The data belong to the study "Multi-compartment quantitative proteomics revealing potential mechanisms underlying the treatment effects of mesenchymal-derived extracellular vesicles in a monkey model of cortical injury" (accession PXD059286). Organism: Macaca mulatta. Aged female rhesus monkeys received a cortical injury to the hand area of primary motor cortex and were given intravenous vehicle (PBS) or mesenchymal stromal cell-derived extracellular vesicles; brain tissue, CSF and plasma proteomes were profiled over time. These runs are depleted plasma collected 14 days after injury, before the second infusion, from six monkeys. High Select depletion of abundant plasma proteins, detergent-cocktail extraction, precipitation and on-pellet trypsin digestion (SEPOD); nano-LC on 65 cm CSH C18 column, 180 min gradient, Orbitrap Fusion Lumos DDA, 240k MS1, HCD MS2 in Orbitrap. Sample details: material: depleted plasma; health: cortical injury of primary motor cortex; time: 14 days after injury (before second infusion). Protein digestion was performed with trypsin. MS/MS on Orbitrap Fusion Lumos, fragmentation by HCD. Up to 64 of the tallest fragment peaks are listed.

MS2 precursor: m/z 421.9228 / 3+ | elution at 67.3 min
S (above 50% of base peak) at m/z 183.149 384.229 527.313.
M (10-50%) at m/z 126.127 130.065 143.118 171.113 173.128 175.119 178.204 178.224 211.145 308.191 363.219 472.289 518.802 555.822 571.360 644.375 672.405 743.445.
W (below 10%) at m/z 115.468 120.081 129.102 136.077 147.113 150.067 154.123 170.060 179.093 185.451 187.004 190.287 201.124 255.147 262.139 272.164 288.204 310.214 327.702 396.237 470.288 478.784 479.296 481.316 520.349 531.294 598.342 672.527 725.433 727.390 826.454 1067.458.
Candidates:
* LPPIVRGGAIDR	90%
Formula: C56H98N18O15
Theoretical neutral mass: 1262.7459 Da
Precursor mass error: +0.5 ppm
Share of listed intensity explained: 39%
Order taken from the database: I4-V5, R6-G7, G8-D11
Peak labels: 175.119: y1, 183.149: a2, 211.145: b2, 310.214: int. PIV, 384.229: y11+++, 478.784: y9++, 479.296: b10-NH3++, 518.802: y10-NH3++, 520.349: b5, 527.313: y10++, 531.294: y5, 727.390: y7-NH3, 826.454: y8-NH3